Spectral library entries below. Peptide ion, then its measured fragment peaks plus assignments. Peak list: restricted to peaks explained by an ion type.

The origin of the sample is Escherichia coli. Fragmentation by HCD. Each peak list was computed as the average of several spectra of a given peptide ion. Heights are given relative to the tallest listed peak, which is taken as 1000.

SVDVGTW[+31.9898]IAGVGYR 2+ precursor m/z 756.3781
136.076/280 = imm(Y),
158.092/91 = y1-NH3,
159.077/66 = internal GT,
159.092/102 = imm(W),
159.113/923 = a2,
175.119/365 = y1,
185.128/60 = internal IA,
187.108/915 = b2,
272.124/65 = internal DVG,
284.124/59 = b3-H2O,
302.135/1000 = b3,
359.133/68 = internal GTW[+31.9898]-H2O,
377.145/87 = internal GTW[+31.9898],
378.179/69 = y3-NH3,
395.203/283 = y3,
494.273/64 = y4,
547.274/70 = y10-H2O²⁺,
551.294/320 = y5,
622.331/487 = y6,
735.416/285 = y7,
936.458/148 = y8-NH3,
953.484/187 = y8,
1054.530/185 = y9,
1093.542/122 = y10-H2O,
1111.553/938 = y10,
1210.621/142 = y11,
1325.649/221 = y12
Estimated confidence: confident, 99%

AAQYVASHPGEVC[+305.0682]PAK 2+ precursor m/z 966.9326
143.082/162 = b2,
147.113/135 = y1,
271.140/812 = b3,
315.203/597 = y3,
406.209/192 = a4,
434.204/548 = b4,
505.277/130 = a5,
516.246/103 = b5-NH3,
533.272/317 = b5,
604.308/173 = b6,
691.341/123 = b7,
723.279/142 = y4,
800.404/257 = a8,
810.390/339 = b8-H2O,
822.354/118 = y5,
828.400/347 = b8,
957.929/225 = p-H2O²⁺,
1087.450/129 = y8-H2O,
1105.466/1000 = y8,
1111.517/144 = b11,
1210.584/186 = b12,
1242.527/208 = y9,
1329.556/311 = y10,
1400.596/498 = y11,
1499.662/214 = y12,
1662.716/113 = y13
Estimated confidence: confident, 99%